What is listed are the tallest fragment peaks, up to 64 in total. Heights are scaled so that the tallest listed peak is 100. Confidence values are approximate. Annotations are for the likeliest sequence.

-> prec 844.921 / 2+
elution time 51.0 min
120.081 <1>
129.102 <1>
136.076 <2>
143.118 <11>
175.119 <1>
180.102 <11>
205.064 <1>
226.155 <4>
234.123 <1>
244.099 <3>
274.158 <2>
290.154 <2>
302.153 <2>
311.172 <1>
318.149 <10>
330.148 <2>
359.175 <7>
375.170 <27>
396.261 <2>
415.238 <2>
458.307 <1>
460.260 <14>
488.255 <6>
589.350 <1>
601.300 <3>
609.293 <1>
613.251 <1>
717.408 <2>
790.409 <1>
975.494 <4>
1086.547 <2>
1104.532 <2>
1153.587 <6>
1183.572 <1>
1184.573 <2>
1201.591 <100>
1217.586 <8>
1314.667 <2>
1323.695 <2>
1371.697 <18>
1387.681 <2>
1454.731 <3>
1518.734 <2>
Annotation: 175.119 y1 +R; 458.307 y4 +GLL; 589.350 y5 +M; 717.408 y6 +Q; 975.494 y8 +EE; 1104.532 y9 +E; 1201.591 y10 +P; 601.300 y10²⁺; 1314.667 y11 +I; 1371.697 y12 +G; 1518.734 y13 +M[Oxidation]; 318.149 b2 +[Carbamidomethyl]-IM[Oxidation]; 375.170 b3 +G; 488.255 b4 +I; 1183.572 y10-H2O; 1184.573 y10-NH3; 1454.731 y13-CH4SO; 311.172 b3-CH4SO; 143.118 a1; 290.154 a2; 460.260 a4; 205.064 int(M[Oxidation]G); 302.153 int(MGL); 415.238 int(MGLL); 613.251 int(PEEEQ)
Candidate sequences:
  [Carbamidomethyl]-IM[Oxidation]GIPEEEQMGLLR, strong
Backbone bonds with an ion: 10 of 13

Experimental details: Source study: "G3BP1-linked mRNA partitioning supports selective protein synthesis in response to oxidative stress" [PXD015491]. The sample was prepared from Homo sapiens. Conditions of this sample: strain: PC-3; material: cells; extract: streptavidin pull-down of APEX-biotinylated proteins; silac mix: light empty-vector APEX control and heavy APEX-G3BP1. Peptides were generated by digestion with trypsin. The mass spectrometer used was Orbitrap Fusion Lumos, with HCD as the fragmentation method.